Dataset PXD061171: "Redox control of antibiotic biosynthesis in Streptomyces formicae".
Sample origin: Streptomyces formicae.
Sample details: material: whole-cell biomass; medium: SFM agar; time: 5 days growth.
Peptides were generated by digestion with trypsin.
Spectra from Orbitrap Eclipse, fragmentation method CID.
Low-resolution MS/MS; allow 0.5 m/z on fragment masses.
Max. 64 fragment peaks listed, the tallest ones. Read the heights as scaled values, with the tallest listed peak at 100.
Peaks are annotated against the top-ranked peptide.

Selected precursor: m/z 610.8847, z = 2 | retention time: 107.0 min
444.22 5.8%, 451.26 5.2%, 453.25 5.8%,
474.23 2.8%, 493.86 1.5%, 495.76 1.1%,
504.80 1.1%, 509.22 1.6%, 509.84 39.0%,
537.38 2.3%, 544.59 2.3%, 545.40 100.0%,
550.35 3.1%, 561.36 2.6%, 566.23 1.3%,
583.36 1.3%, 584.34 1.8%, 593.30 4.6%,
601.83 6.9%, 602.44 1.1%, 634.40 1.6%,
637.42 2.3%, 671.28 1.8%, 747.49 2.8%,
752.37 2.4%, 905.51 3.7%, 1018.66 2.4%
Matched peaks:
  474.23 y(5)
  601.83 prec-18(2+)
  634.40 b(3)
  747.49 b(4)
  905.51 b(6)
  1018.66 b(7)
Matches:
- [+304.2071]-VMVLTGLAL: 90%
Modified residues: a TMTpro tag on the N-terminus | Molecular formula: C50[13C]7H102N10[15N]2O14S | Calculated mass: 1219.7535 Da | Mass error: +1.1 ppm | Matched intensity: 10% | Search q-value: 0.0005 | Observed mass: 1219.755 Da